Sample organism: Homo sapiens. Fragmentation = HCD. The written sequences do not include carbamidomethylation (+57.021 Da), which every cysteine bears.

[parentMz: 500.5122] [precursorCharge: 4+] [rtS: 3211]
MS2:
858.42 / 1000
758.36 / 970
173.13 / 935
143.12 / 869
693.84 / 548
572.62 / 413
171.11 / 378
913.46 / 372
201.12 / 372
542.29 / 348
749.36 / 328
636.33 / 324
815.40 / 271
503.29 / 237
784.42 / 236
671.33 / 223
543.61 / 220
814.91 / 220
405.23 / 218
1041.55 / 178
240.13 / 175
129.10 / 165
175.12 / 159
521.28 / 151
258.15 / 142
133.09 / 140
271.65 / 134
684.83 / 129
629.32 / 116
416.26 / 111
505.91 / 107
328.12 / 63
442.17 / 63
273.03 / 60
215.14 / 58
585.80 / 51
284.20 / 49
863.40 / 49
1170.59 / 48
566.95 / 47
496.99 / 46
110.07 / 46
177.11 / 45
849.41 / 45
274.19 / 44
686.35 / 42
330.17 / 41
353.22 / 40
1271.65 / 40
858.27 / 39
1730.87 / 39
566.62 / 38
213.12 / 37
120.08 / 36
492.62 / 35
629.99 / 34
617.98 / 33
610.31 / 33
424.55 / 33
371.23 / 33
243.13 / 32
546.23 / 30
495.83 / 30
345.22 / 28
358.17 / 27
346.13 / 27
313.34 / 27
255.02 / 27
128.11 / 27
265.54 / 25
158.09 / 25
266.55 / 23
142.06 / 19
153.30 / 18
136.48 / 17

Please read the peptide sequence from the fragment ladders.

The precursor is at m/z 500.5122, its charge is 4+, and its neutral mass is 1998.020 Da.

For the y series, read from the C-terminus and start from water plus a proton (19.018):
y1 175.12: +156.10 = R
y2 274.19: +99.07 = V
y3 405.23: +131.04 = M
y4 542.29: +137.06 = H
y5 671.33: +129.04 = E
y6 784.42: +113.09 = L/I
y7 913.46: +129.04 = E
y8 1041.55: +128.09 = K
y9 1170.59: +129.04 = maybe E
y10 1271.65: +101.06 = T
The last y ion falls 727.38 short of MH+, which corresponds to an unread stretch

The b ions, taken from the N-terminus, build up from a proton (1.007):
b2 171.11: +170.10 = maybe A + V, or G + L/I; order not shown
b3 284.20: +113.09 = L/I
b4 371.23: +87.03 = S

The complement of y 1271.65 lies 357.15 from b 371.23: an unread stretch

That gives (170.10 Da)LS(357.15 Da)T(129.04 Da)KELEHMVR; these steps do not settle the rest. L = Leu or Ile.

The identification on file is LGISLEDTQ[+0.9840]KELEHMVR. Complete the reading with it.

- LG: calculated 170.106, observed 170.10
- LED: calculated 357.154, observed 357.15
- Q[+0.9840]: calculated 129.043, observed 129.04
Peptide mass: 1998.009 Da (calculated).

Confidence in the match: very high
Explained peaks:
- y14^2, 858.42
- y12^2, 758.36
- internal-IS-28, 173.13
- a2, 143.12
- y11^2, 693.84
- y14^3, 572.62
- b2, 171.11
- y7, 913.46
- internal-IS, 201.12
- y4, 542.29
- y12-18^2, 749.36
- y10^2, 636.33
- y13^2 iso1, 815.40
- y6, 784.42
- y5, 671.33
- y13^3, 543.61
- y13^2, 814.91
- y3, 405.23
- y8, 1041.55
- y1, 175.12
- y8^2, 521.28
- internal-Q[+0.9840]K, 258.15
- y4^2, 271.65
- y11-18^2, 684.83
- y16^3, 629.32
- y12^3, 505.91
- internal-EDT-18, 328.12
- y9^2, 585.80
- b3, 284.20
- y9, 1170.59
- immonium H, 110.07
- y14-18^2, 849.41
- y2, 274.19
- internal-SLE, 330.17
- b4-18, 353.22
- y10, 1271.65
- y15^3, 610.31
- y10^3, 424.55
- b4, 371.23
- internal-EDT, 346.13
- y1-17, 158.09